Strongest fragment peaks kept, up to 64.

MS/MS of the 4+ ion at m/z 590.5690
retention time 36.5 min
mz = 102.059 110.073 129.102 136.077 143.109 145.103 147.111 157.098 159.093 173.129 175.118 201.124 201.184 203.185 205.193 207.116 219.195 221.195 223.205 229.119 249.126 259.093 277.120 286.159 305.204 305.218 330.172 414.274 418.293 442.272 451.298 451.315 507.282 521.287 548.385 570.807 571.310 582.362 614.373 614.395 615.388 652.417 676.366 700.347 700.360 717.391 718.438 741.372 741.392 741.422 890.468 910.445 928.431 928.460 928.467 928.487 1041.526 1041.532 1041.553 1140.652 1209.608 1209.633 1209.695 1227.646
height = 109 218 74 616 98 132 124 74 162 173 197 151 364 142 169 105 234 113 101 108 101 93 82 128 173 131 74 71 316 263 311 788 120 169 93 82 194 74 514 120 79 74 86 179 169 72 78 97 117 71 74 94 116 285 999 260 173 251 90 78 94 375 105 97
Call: [+304.2054]-HEEIDLVSLEEFYK[+304.2054] 0.99
PTMs: an iTRAQ 8-plex tag on the N-terminus and an iTRAQ 8-plex tag on K14
Chemical formula: C94[13C]14H167N23[15N]2O33
Mass error: -4.2 ppm
Bonds covered: 9 of 13
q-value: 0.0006
Protein: THO complex subunit 5 (THOC5, A0ABI7Z942)
Protein positions: 180-193
Observed mass: 2358.247 Da
Residues the ladder does not order: I4-D5, L9-F12
Peak identities:
| m/z | ion |
|---|---|
| 451.315 | y1 |
| 614.373 | y2 |
| 442.272 | b1 |
| 571.310 | b2 |
| 286.159 | b2 2+ |
| 700.360 | b3 |
| 928.467 | b5 |
| 1041.553 | b6 |
| 521.287 | b6 2+ |
| 570.807 | b7 2+ |
| 1227.646 | b8 |
| 910.445 | b5-H2O |
| 1209.633 | b8-H2O |
| 414.274 | a1 |
| 173.129 | SL-CO internal |
| 201.124 | SL internal |
| 229.119 | ID internal |
| 259.093 | EE internal |
| 277.120 | EF internal |
| 110.073 | immonium H |
| 136.077 | immonium Y |

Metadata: The material is from Felis catus. Sample details: time: 7 days post-infection. Digestion protease: trypsin. MS/MS acquired on TripleTOF 5600.